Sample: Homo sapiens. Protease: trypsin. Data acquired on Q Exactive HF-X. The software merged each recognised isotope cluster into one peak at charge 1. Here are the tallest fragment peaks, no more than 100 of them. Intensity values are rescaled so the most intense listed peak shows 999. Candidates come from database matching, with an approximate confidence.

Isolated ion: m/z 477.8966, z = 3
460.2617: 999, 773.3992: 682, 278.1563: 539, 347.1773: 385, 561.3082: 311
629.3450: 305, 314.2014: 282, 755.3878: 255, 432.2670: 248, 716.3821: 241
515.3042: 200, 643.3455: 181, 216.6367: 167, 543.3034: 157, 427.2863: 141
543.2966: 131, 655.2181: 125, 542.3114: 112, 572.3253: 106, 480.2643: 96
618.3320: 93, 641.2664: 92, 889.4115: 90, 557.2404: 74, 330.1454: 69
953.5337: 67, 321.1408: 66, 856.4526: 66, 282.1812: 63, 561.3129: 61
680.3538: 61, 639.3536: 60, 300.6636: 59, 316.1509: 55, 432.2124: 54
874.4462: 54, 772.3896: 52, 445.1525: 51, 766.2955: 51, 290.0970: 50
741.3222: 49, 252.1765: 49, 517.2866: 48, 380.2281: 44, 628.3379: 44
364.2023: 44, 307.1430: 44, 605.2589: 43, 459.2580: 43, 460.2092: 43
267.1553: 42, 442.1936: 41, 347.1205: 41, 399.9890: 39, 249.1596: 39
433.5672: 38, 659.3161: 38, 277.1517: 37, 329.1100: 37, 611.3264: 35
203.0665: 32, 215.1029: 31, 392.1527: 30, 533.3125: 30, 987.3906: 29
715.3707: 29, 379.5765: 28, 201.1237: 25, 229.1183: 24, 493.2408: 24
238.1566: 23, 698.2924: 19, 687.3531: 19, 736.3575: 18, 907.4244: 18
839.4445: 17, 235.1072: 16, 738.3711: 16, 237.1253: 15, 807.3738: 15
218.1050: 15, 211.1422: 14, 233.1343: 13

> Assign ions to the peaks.
| m/z | ion |
|---|---|
| 314.2014 | y2 +YK[Label:2H(4)] |
| 427.2863 | y3 +L |
| 542.3114 | y4 +D |
| 629.3450 | y5 +S |
| 716.3821 | y6 +S |
| 773.3992 | y7 +G |
| 874.4462 | y8 +T |
| 278.1563 | b2 +R[Label:13C(6)]D |
| 445.1525 | b3 +S[Phospho] |
| 330.1454 | b5++ +LT |
| 611.3264 | y5-H2O |
| 755.3878 | y7-H2O |
| 347.1773 | b3-H3PO4 |
| 460.2617 | b4-H3PO4 |
| 561.3082 | b5-H3PO4 |
| 321.1408 | b5-H2O++ |
| 618.3320 | b6-H3PO4 |
| 698.2924 | b6-H2O |
| 907.4244 | b9-H3PO4 |
| 987.3906 | b9-H2O |
| 201.1237 | int. DL-CO |
| 203.0665 | int. SD |
| 229.1183 | int. DL |
| 249.1596 | int. LY-CO |
| 277.1517 | int. LY |
| 290.0970 | int. SSD |
| 316.1509 | int. SDL |
| 347.1205 | int. GSSD |

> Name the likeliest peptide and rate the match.
R[Label:13C(6)]DS[Phospho]LTGSSDLYK[Label:2H(4)]
Match confidence: near certain, 99%

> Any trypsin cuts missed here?
None were missed.